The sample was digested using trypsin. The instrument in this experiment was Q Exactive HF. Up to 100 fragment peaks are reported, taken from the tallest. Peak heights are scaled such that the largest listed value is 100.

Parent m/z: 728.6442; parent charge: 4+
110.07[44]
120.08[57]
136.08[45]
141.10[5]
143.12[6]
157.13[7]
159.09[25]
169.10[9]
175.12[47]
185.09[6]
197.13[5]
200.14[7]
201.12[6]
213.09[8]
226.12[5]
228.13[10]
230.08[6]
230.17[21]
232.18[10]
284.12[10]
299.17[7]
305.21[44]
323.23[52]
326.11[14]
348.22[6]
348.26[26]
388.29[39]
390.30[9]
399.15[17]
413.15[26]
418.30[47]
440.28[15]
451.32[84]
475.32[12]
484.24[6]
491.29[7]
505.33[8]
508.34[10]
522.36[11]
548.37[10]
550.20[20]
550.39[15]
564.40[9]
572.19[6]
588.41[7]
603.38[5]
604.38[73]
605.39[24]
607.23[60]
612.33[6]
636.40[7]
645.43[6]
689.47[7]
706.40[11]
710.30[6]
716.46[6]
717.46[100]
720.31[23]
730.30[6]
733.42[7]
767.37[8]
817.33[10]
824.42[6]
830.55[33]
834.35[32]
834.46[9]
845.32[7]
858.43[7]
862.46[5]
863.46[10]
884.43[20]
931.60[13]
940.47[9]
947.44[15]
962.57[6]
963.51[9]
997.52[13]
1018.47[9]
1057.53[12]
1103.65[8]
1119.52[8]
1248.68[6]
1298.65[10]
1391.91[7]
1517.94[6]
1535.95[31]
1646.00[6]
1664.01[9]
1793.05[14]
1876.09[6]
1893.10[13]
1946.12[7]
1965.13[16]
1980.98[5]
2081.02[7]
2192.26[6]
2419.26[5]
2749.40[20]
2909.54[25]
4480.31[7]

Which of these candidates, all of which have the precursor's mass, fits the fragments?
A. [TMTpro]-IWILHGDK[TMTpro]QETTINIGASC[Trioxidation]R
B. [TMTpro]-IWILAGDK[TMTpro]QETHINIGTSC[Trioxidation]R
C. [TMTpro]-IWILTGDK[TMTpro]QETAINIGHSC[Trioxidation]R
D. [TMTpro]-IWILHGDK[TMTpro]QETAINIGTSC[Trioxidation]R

C
Totals of matched b and y ions: 7 for A, 7 for B, 22 for C and 7 for D.

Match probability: 0.90
Labelled peaks: 110.07 [immonium H], 159.09 [immonium W], 175.12 [y1], 200.14 [internal IN-28], 228.13 [internal IN], 299.17 [internal AIN], 305.21 [tag ion], 326.11 [y2], 390.30 [a1], 413.15 [y3], 418.30 [b1], 550.20 [y4], 604.38 [b2], 607.23 [y5], 689.47 [a3], 706.40 [internal TGDK[TMTpro]], 717.46 [b3], 720.31 [y6], 733.42 [internal GDK[TMTpro]Q], 817.33 [y7-17], 830.55 [b4], 834.35 [y7], 931.60 [b5], 947.44 [y8], 1018.47 [y9], 1103.65 [b7], 1119.52 [y10], 1517.94 [b8-18], 1535.95 [b8], 1646.00 [b9-18], 1664.01 [b9], 1793.05 [b10], 1876.09 [b11-18], 1965.13 [b12], 1980.98 [y15], 2192.26 [b14]